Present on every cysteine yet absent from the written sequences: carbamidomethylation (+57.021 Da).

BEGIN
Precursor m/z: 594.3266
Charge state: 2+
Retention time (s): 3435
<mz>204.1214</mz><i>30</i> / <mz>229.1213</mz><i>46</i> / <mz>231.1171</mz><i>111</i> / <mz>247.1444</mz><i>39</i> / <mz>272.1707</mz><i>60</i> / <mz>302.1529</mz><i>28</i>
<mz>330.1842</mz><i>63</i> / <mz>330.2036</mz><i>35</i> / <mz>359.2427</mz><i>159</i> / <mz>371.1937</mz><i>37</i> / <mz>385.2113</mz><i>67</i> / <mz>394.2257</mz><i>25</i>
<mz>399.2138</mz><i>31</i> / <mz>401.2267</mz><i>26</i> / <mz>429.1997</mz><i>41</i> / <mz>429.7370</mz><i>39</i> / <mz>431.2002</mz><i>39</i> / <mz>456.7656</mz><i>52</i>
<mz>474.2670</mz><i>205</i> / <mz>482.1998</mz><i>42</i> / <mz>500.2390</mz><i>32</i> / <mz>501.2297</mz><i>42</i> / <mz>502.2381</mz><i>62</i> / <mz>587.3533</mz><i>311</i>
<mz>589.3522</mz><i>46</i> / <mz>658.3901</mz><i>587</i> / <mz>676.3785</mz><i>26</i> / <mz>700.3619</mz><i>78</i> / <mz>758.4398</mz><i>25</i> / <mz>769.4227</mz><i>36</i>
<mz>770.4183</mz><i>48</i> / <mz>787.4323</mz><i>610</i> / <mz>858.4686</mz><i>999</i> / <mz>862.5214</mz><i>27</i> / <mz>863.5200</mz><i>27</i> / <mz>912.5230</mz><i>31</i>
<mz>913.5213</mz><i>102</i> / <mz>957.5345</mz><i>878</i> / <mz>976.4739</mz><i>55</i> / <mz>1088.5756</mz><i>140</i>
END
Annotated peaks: 359.24 y_3; 474.27 y_4; 587.35 y_5; 658.39 y_6; 787.43 y_7; 394.23 y_7^2; 858.47 y_8; 429.74 y_8^2; 957.53 y_9; 1088.58 y_10; 231.12 b_2; 330.18 b_3; 401.23 b_4; 769.42 y_7-H2O; 770.42 y_7-NH3; 385.21 y_7-H2O^2; 302.15 MVA internal; 371.19 VAEA internal; 429.20 EALD internal; 431.20 MVAE internal
Leading candidate: VMVAEALDIAR
Certainty: very strong, 99%
Chemical formula: C51H90N14O16S; Calculated mass: 1186.6380 Da; Matched intensity: 83%; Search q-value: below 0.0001; Neutral mass: 1186.639 Da

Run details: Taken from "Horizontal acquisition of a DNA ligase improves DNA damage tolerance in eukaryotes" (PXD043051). This one is from Adineta vaga. The sample: material: whole animal soluble protein extract. Digestion enzyme: trypsin. Mass spectrometer used: timsTOF Pro.